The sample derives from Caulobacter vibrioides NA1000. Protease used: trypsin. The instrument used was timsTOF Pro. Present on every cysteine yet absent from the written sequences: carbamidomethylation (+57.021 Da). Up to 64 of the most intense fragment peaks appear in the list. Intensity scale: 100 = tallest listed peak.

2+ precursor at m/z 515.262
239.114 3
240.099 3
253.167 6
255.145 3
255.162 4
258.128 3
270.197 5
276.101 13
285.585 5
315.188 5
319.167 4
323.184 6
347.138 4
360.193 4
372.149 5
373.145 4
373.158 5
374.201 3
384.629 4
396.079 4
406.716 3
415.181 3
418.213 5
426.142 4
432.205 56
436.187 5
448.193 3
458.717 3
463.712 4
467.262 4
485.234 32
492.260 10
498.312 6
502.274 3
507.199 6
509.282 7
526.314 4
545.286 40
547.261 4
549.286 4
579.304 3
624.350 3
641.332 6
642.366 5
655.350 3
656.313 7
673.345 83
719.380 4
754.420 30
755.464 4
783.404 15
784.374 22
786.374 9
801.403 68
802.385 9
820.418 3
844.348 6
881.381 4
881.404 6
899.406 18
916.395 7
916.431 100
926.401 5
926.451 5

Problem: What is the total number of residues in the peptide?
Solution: Peptide length = 8 residues.

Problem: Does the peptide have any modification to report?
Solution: No, none.

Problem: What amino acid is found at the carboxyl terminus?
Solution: Cysteine, i.e. C.

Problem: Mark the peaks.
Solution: 276.101 y2, 372.149 internal DQQ, 432.205 y3, 458.717 y7++, 485.234 b4, 545.286 y4, 656.313 y5-NH3, 673.345 y5, 754.420 b6, 784.374 y6-NH3, 801.403 y6, 899.406 y7-NH3, 916.431 y7

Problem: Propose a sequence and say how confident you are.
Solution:
1) IDQQIRPC	0.99

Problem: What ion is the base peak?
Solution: m/z 916.431 is due to y7, that is, the last 7 residues (DQQIRPC), charge 1+.